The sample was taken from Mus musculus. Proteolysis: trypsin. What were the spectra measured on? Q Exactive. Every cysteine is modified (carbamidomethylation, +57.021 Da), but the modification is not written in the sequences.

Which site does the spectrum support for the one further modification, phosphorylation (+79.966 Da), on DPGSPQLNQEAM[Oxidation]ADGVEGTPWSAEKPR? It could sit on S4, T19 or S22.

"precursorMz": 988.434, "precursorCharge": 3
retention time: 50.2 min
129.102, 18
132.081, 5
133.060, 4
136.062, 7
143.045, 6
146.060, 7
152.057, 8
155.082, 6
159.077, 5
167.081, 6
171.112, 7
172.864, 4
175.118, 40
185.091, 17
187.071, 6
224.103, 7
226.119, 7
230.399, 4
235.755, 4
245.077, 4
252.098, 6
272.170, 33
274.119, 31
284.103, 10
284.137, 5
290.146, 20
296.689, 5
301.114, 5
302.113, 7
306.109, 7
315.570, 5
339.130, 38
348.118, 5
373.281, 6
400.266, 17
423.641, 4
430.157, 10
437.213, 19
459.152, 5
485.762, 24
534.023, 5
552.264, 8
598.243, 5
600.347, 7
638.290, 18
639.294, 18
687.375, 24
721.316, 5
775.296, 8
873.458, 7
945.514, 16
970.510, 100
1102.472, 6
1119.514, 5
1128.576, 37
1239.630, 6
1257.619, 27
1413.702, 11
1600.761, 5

It is on S4, making the peptide DPGS[Phospho]PQLNQEAM[Oxidation]ADGVEGTPWSAEKPR. Evidence: y10 at 1128.576, y11 at 1257.619 and y13 at 1413.702. Fits S4. Does not fit T19. A fit to y8 at 970.510, y10 at 1128.576 and y11 at 1257.619 is obtained with S4 and not with S22.

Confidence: very high, 99%
Assignments: 155.082: int(PG) | 159.077: int(GT) | 175.118: y1 | 185.091: a2 | 187.071: int(AD) | 226.119: int(PQ) | 252.098: b3-H2O | 272.170: y2 | 274.119: int(WS) | 284.137: int(PW) | 339.130: b4-H3PO4 | 400.266: y3 | 485.762: y8 2+ | 600.347: y5 | 687.375: y6 | 775.296: b7 | 873.458: y7 | 970.510: y8 | 1119.514: b11-H3PO4 | 1128.576: y10 | 1239.630: y11-H2O | 1257.619: y11 | 1413.702: y13